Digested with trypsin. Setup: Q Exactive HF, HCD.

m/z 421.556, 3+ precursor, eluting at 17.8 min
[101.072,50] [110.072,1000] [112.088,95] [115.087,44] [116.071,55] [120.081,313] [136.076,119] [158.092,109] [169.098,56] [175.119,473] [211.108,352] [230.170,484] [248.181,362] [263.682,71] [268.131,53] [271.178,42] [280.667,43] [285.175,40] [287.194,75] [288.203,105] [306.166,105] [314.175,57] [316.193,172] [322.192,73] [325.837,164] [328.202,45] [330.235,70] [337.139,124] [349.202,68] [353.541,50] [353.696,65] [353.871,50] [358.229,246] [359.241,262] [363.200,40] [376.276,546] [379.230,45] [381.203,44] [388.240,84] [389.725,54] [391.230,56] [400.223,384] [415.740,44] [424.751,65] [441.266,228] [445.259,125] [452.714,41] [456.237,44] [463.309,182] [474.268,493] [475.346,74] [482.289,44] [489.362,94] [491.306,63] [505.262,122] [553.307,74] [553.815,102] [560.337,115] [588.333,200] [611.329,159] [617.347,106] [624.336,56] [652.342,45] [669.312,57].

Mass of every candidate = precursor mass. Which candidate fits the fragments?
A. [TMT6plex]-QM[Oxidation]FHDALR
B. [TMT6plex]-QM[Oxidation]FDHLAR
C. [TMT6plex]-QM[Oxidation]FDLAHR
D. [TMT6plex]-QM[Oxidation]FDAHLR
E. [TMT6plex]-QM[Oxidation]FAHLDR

Option A. b and y ions matched in the spectrum: 10 for A, 8 for B, 6 for C, 7 for D and 6 for E.

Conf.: 99%
Matched peaks:
101.072: imm Q
110.072: imm H
112.088: imm R-NH3
120.081: imm F
158.092: y1-NH3
175.119: y1
230.170: whole tag
271.178: y2-NH3
288.203: y2
306.166: y5^2
330.235: a1
358.229: b1
359.241: y3
400.223: precursor-CH4SO^3
441.266: b2-CH4SO
452.714: b5^2
474.268: y4
505.262: b2
588.333: b3-CH4SO
611.329: y5
624.336: a3
652.342: b3